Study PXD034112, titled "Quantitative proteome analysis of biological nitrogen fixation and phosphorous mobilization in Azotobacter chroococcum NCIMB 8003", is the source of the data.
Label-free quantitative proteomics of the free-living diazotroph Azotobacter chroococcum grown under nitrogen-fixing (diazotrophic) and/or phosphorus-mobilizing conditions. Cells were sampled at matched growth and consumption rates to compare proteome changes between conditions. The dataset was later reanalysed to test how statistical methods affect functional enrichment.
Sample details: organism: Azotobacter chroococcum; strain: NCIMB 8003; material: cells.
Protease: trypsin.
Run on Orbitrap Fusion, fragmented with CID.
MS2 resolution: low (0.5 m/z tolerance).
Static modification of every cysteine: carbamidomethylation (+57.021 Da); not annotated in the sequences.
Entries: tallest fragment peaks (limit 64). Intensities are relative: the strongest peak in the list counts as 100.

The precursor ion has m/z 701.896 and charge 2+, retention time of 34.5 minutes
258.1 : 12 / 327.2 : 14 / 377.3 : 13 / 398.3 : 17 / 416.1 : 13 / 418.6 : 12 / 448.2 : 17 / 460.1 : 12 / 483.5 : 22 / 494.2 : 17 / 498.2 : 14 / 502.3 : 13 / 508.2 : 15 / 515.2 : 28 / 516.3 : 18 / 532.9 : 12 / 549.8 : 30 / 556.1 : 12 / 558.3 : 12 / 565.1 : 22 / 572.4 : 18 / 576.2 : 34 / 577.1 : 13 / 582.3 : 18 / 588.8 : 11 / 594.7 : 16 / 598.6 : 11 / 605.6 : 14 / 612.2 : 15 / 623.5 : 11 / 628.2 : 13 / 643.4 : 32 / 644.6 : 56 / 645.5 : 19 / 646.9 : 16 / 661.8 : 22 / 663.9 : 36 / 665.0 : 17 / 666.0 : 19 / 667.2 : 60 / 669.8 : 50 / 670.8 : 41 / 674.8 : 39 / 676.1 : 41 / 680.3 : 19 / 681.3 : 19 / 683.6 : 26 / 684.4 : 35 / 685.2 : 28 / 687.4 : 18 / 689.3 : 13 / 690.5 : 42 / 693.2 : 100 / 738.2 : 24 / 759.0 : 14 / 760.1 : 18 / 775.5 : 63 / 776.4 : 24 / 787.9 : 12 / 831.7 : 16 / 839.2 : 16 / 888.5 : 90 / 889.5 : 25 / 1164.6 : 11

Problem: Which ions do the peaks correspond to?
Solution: 448.2 y_4, 576.2 y_5 +Q, 775.5 y_7 +AK, 888.5 y_8 +I, 494.2 y_9²⁺ +V, 416.1 b_4, 515.2 b_5 +V, 628.2 b_6 +I, 398.3 b_4-H2O, 498.2 b_5-NH3, 681.3 b_7-H2O, 558.3 y_10²⁺ or y_5-H2O, 693.2 parent-H2O²⁺, 577.1 y_5+i, 776.4 y_7+i, 889.5 y_8+i

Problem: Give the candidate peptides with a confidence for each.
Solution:
#1 SAEQVIAKQVSSR (99%)

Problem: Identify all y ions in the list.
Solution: y4, y5, y7, y8 and y9.

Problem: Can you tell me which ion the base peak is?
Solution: Identity of m/z 693.2: parent-H2O²⁺ - the whole peptide after loss of water.